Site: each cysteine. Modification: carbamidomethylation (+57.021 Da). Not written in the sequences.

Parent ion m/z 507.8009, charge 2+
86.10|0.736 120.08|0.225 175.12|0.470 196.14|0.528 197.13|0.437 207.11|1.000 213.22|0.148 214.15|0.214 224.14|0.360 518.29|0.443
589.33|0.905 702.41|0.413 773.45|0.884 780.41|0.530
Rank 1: QLALALTER
Confidence in the match: 99%
Competing matches: n/a
Modified residues: none | Elemental formula: C44H79N13O14 | Matched intensity: 61% | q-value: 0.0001 | Order not fixed by the main ion series: Q1-L2, L6-E8
Interpreted peaks: 175.12 is y1, 518.29 is y4, 589.33 is y5, 702.41 is y6, 773.45 is y7, 224.14 is b2-18, 214.15 is a2, 86.10 is Imm-L/I

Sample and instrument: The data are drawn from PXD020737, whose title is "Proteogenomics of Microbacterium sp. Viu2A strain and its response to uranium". Species sampled: Microbacterium sp. Sample conditions: strain: Viu2A. For digestion, trypsin was used. Data were collected on Q Exactive HF.